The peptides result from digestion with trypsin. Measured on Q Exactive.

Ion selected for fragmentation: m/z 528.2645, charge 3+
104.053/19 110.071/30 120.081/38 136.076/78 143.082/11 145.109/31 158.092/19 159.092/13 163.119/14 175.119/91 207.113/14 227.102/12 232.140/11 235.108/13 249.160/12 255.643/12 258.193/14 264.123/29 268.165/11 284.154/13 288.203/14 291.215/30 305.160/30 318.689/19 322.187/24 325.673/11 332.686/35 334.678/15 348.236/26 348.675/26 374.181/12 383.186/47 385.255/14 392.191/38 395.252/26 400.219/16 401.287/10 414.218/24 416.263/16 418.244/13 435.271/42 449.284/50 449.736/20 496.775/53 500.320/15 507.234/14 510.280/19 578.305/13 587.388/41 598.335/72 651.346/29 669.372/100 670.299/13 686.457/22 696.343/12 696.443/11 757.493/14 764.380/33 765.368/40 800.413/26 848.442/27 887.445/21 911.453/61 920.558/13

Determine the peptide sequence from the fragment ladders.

The neutral mass is 1581.772 Da for the 3+ precursor at m/z 528.2645.

y series, read from the C-terminus, starting from water plus a proton (19.018):
y1 175.119: +156.101 = R
y2 322.187: +147.068 = F
y3 435.271: +113.084 = L/I
y4 598.335: +163.064 = Y
y5 669.372: +71.037 = A
y6 800.413: +131.041 = M
y7 887.445: +87.032 = S
From the end of the y ladder to the whole peptide (MH+): 695.33 = residues not identified by this step

The b ions, taken from the N-terminus, build up from a proton (1.007):
b1 258.193: +257.186 = L/I with the terminal +144.10
b2 395.252: +137.059 = H
b3 510.280: +115.028 = a mass that would fit D
b(n) 696.343: +186.063 = perhaps W, or A + D, or E + G (order unknown)

Result: [+144.1021]-LH[115.028 Da][186.063 Da]SMAYLFR, incomplete where a mass is shown. Mass does not tell L from I, so L stands for either.

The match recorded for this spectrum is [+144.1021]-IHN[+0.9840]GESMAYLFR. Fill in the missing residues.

- N[+0.9840]: calculated 115.027, observed 115.028
- GE: calculated 186.064, observed 186.063
The whole peptide comes to 1581.773 Da, against 1581.772 measured.

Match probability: 0.99
Fragment annotation: imm(M) 104.053, imm(H) 110.071, imm(F) 120.081, imm(Y) 136.076, whole tag 145.109, y1-NH3 158.092, y1 175.119, int. AY-CO 207.113, int. AY 235.108, b3++ 255.643, b1 258.193, b4++ 284.154, y2-NH3 305.160, y2 322.187, b5++ 348.675, b6-H2O++ 383.186, b6++ 392.191, b2 395.252, y3-NH3 418.244, y3 435.271, b3 510.280, y4 598.335, y5 669.372, b5 696.343, b6-H2O 765.368, y6 800.413, y7 887.445